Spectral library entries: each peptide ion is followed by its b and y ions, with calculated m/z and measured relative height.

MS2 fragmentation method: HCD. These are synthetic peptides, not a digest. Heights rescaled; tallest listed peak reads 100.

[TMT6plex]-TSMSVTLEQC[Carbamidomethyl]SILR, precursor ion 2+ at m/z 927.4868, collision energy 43
<175.119, 100> "y1"
<288.203, 14> "y2"
<331.218, 49> "b1"
<401.287, 9> "y3"
<418.250, 59> "b2"
<488.319, 14> "y4"
<549.290, 37> "b3"
<636.322, 68> "b4"
<648.350, 10> "y5"
<735.391, 41> "b5"
<776.408, 28> "y6"
<836.439, 49> "b6"
<905.451, 7> "y7"
<949.523, 13> "b7"
<1018.535, 8> "y8"
<1078.565, 12> "b8"
<1119.583, 9> "y9"
<1206.624, 4> "b9"
<1218.651, 4> "y10"
<1305.683, 6> "y11"
<1436.724, 4> "y12"

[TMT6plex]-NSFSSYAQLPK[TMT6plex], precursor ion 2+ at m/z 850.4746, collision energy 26
<344.213, 10> "b1"
<376.276, 6> "y1"
<431.245, 6> "b2"
<473.328, 100> "y2"
<578.314, 8> "b3"
<586.413, 20> "y3"
<665.346, 10> "b4"
<714.471, 11> "y4"
<752.378, 10> "b5"
<785.508, 15> "y5"
<915.441, 15> "b6"
<948.572, 6> "y6"
<986.478, 21> "b7"
<1035.604, 9> "y7"
<1114.537, 43> "b8"
<1227.621, 91> "b9"
<1269.704, 7> "y9"
<1356.736, 9> "y10"

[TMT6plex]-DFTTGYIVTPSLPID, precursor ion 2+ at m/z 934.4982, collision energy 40
<247.129, 11> "y2"
<344.182, 49> "y3"
<345.197, 22> "b1"
<457.266, 4> "y4"
<492.266, 12> "b2"
<593.313, 18> "b3"
<694.361, 17> "b4"
<751.382, 60> "b5"
<914.446, 100> "b6"
<1027.530, 47> "b7"
<1126.598, 18> "b8"
<1227.646, 5> "b9"

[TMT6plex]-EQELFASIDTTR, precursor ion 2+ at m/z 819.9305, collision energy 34
<175.119, 27> "y1"
<276.167, 7> "y2"
<359.213, 38> "b1"
<377.214, 100> "y3"
<487.271, 15> "b2"
<492.241, 8> "y4"
<605.325, 3> "y5"
<616.314, 37> "b3"
<692.357, 9> "y6"
<729.398, 34> "b4"
<763.394, 13> "y7"
<876.466, 28> "b5"
<910.463, 17> "y8"
<947.504, 22> "b6"
<1023.547, 21> "y9"
<1034.536, 18> "b7"
<1147.620, 4> "b8"
<1152.589, 11> "y10"
<1262.647, 41> "b9"
<1280.648, 19> "y11"
<1363.694, 2> "b10"
<1464.742, 5> "b11"

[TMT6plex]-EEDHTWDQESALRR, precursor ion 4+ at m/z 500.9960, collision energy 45
<175.119, 43> "y1"
<258.174, 2> "y4++"
<301.690, 13> "y5++"
<331.220, 10> "y2"
<359.213, 18> "b1"
<366.212, 2> "y6++"
<370.674, 11> "b4++"
<421.198, 2> "b5++"
<430.241, 17> "y7++"
<444.304, 1> "y3"
<487.754, 8> "y8++"
<488.255, 27> "b2"
<515.341, 2> "y4"
<571.751, 4> "b7++"
<580.794, 6> "y9++"
<602.373, 4> "y5"
<603.282, 100> "b3"
<631.318, 3> "y10++"
<731.416, 2> "y6"
<740.341, 6> "b4"
<841.389, 1> "b5"
<859.474, 2> "y7"
<974.501, 1> "y8"

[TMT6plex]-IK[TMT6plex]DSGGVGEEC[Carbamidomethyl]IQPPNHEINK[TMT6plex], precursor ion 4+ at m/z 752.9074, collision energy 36
<343.254, 4> "b1"
<350.760, 2> "b2++"
<376.276, 13> "y1"
<408.273, 26> "b3++"
<435.256, 9> "y5++"
<451.789, 2> "b4++"
<480.300, 4> "b5++"
<490.319, 19> "y2"
<492.277, 4> "y6++"
<508.811, 9> "b6++"
<540.804, 11> "y7++"
<558.345, 19> "b7++"
<586.856, 11> "b8++"
<589.330, 100> "y8++"
<603.403, 28> "y3"
<651.377, 30> "b9++"
<715.898, 49> "b10++"
<732.445, 28> "y4"
<759.728, 4> "b17+++"
<795.914, 72> "b11++"
<802.742, 6> "b18+++"
<815.539, 6> "b3"
<852.456, 25> "b12++"
<869.504, 11> "y5"
<878.451, 2> "b20+++"
<916.485, 40> "b13++"
<947.470, 2> "y14++"
<983.547, 8> "y6"
<997.004, 6> "y15++"
<1016.614, 2> "b6"
<1080.600, 21> "y7"
<1097.542, 2> "y18++"
<1115.682, 2> "b7"
<1177.653, 32> "y8"
<1301.747, 2> "b9"
<1430.789, 2> "b10"

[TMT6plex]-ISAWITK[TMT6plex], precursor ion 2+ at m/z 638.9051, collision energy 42
<343.254, 86> "b1"
<376.276, 77> "y1"
<430.286, 88> "b2"
<477.323, 92> "y2"
<501.323, 100> "b3"
<590.407, 36> "y3"
<687.403, 53> "b4"
<776.487, 19> "y4"
<800.487, 18> "b5"
<847.524, 9> "y5"
<901.534, 4> "b6"
<934.556, 18> "y6"

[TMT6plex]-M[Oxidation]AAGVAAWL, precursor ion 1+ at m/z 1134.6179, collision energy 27
<318.181, 2> "y2"
<377.206, 15> "b1"
<448.243, 14> "b2"
<519.280, 28> "b3"
<576.301, 15> "b4"
<675.370, 66> "b5"
<687.382, 2> "y7"
<746.407, 59> "b6"
<758.420, 3> "y8"
<817.444, 100> "b7"
<1003.523, 59> "b8"

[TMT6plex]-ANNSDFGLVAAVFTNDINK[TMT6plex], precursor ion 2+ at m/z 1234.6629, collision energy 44
<301.207, 32> "b1"
<376.276, 38> "y1"
<415.250, 25> "b2"
<490.319, 32> "y2"
<529.293, 21> "b3"
<603.403, 21> "y3"
<616.325, 12> "b4"
<731.352, 100> "b5"
<878.421, 22> "b6"
<933.520, 7> "y6"
<935.442, 79> "b7"
<1048.526, 46> "b8"
<1080.589, 6> "y7"
<1147.594, 26> "b9"
<1218.632, 13> "b10"
<1289.669, 9> "b11"

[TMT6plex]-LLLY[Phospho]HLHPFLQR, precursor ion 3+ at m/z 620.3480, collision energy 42
<175.119, 24> "y1"
<303.178, 6> "y2"
<330.695, 6> "y5++"
<343.254, 21> "b1"
<416.262, 7> "y3"
<456.338, 38> "b2"
<475.259, 31> "b5++"
<531.801, 3> "b6++"
<563.330, 11> "y4"
<569.422, 49> "b3"
<600.331, 6> "b7++"
<660.383, 100> "y5"
<797.442, 22> "y6"
<812.452, 38> "b4"
<910.526, 9> "y7"
<949.511, 15> "b5"
<1047.585, 2> "y8"
<1062.595, 5> "b6"

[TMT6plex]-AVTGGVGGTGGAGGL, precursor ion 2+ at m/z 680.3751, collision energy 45
<132.102, 25> "y1"
<189.123, 15> "y2"
<246.145, 6> "y3"
<301.207, 44> "b1"
<400.276, 35> "b2"
<501.323, 16> "b3"
<558.345, 21> "b4"
<615.366, 100> "b5"
<714.435, 33> "b6"
<771.456, 19> "b7"
<828.478, 10> "b8"
<929.525, 2> "b9"
<986.547, 1> "b10"
<1043.568, 1> "b11"

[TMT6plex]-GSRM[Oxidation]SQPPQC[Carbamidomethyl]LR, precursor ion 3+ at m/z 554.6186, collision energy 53
<175.119, 100> "y1"
<265.666, 25> "b3++"
<287.192, 26> "b1"
<288.203, 18> "y2"
<374.224, 33> "b2"
<382.700, 4> "b5++"
<385.703, 5> "y6++"
<446.729, 11> "b6++"
<448.234, 15> "y3"
<576.292, 19> "y4"
<673.345, 59> "y5"
<770.398, 42> "y6"
<898.456, 6> "y7"
<985.488, 6> "y8"